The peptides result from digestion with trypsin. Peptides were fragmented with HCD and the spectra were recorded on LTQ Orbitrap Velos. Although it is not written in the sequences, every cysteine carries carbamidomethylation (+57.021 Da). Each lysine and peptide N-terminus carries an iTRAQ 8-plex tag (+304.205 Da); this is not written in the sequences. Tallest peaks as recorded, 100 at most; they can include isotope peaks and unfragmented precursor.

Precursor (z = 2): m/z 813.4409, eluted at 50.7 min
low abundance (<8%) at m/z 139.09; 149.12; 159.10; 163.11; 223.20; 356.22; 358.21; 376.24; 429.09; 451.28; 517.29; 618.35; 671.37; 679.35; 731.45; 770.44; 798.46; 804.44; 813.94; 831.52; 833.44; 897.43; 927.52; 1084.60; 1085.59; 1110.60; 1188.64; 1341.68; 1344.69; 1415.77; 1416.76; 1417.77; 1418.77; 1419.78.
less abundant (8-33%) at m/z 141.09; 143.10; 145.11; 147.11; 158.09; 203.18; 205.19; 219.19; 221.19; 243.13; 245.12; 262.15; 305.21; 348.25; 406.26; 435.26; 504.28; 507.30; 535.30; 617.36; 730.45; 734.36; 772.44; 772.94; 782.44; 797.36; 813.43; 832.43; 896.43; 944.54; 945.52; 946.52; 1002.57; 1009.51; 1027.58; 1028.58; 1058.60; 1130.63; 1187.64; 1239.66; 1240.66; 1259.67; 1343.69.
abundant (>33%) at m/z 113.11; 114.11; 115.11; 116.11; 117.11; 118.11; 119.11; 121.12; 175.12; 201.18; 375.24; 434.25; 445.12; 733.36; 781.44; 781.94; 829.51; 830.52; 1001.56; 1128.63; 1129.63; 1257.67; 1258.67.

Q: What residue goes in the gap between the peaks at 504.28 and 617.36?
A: Gap: 113.08 | Match: leucine or isoleucine (L/I) | Residue mass: 113.08

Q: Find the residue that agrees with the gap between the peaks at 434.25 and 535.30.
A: Gap 101.05: threonine (T), residue mass 101.05.

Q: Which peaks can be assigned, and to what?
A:
175.12	y1 +R
262.15	y2 +S
375.24	y3 +I
504.28	y4 +E
617.36	y5 +L
730.45	y6 +L
829.51	y7 +V
944.54	y8 +D
434.25	b1 +E
535.30	b2 +T
797.36	b4 +M[+15.9949]D
896.43	b5 +V
1009.51	b6 +L
158.09	y1-NH3
245.12	y2-NH3
358.21	y3-NH3
927.52	y8-NH3
1027.58	y9-CH4SO
1128.63	y10-CH4SO
517.29	b2-H2O
618.35	b3-CH4SO
733.36	b4-CH4SO
832.43	b5-CH4SO
945.52	b6-CH4SO
1058.60	b7-CH4SO
1187.64	b8-CH4SO
406.26	a1
507.30	a2
781.44	precursor-CH4SO++
804.44	precursor-H2O++
813.43	precursor++
356.22	LLE internal
305.21	whole tag
113.11	reporter ion
114.11	reporter ion
115.11	reporter ion
116.11	reporter ion
117.11	reporter ion
118.11	reporter ion
119.11	reporter ion
121.12	reporter ion
376.24	y3 isotope
435.26	b1 isotope
731.45	y6 isotope
734.36	b4-CH4SO isotope
781.94	precursor-CH4SO++ isotope
782.44	precursor-CH4SO++ 2nd isotope
813.94	precursor++ isotope
830.52	y7 isotope
831.52	y7 2nd isotope
833.44	b5-CH4SO isotope
897.43	b5 isotope
946.52	b6-CH4SO isotope
1028.58	y9-CH4SO isotope
1129.63	y10-CH4SO isotope
1130.63	y10-CH4SO 2nd isotope
1188.64	b8-CH4SO isotope

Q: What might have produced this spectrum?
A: ETM[+15.9949]DVLLEISR
Match probability: 99%

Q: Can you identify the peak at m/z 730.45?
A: Ion y6 is the peak at m/z 730.45: the last 6 residues (LLEISR), charge 1+.